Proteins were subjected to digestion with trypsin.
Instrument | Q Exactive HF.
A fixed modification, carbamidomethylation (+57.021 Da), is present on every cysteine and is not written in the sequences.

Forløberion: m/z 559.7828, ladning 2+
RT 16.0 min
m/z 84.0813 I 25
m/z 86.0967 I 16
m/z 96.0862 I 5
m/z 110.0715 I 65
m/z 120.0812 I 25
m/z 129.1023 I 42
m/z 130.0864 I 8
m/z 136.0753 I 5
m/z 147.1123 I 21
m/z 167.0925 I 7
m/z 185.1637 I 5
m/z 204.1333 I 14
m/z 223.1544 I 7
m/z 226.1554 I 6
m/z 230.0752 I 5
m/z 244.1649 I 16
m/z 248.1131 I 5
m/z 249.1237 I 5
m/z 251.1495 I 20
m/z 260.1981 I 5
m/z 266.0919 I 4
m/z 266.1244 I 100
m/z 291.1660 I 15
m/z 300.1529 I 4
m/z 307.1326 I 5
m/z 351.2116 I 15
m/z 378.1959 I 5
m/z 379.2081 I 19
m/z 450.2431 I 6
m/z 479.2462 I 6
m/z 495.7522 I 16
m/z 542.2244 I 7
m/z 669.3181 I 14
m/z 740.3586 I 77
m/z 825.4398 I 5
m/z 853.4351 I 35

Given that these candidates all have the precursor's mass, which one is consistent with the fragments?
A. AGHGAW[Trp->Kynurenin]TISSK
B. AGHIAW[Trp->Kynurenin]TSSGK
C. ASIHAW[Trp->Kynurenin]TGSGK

Choose B, AGHIAW[Trp->Kynurenin]TSSGK. Matched b and y fragment ions: 4 for A, 12 for B and 3 for C.

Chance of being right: 90%
Peak assignments:
b3	266.1244
y7	740.3586
imm(H)	110.0715
y1-H2O	129.1023
y8	853.4351
imm(K-NH3)	84.0813
y1	147.1123
internal-HI	251.1495
b4	379.2081
imm(L/I)	86.0967
y9 2+	495.7522
a4	351.2116
y3	291.1660
y6	669.3181
y2	204.1333
y1-NH3	130.0864
internal-HI-CO	223.1544
y5	479.2462
b5	450.2431
b3-H2O	248.1131
y4	378.1959